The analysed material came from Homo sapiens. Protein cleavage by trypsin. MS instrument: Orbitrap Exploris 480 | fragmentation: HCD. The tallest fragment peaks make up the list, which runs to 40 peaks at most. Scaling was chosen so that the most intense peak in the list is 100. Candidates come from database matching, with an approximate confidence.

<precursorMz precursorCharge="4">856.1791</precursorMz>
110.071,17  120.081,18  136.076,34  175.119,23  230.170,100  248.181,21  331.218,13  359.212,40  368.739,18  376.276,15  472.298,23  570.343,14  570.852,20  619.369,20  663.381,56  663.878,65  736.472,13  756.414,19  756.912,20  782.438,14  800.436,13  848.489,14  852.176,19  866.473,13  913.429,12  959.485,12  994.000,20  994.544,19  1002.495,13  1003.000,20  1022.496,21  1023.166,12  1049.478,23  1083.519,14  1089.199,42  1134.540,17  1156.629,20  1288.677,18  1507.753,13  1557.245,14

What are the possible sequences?
[+229.1629]-ELFYK[+229.1629]ADGESC[+57.0215]SASMMYQEGK[+229.1629]FR, 99%

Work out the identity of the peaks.
120.081 imm(F), 136.076 imm(Y), 175.119 y(1), 230.170 whole tag, 331.218 a(1), 359.212 b(1), 368.739 y(4)^2, 472.298 b(2), 570.343 b(5)^2, 619.369 b(3), 663.381 b(7)^2, 663.878 b(7)^2+i, 736.472 y(4), 756.414 b(9)^2, 756.912 b(9)^2+i, 782.438 b(4), 848.489 y(5)-NH3, 1002.495 b(14)^2, 1003.000 b(14)^2+i, 1156.629 y(7)

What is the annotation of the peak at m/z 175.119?
You are looking at y(1) at m/z 175.119, which corresponds to the last residue (R), charge 1+.

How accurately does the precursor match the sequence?
theoretical_mz=856.1763; error=+3.3 ppm.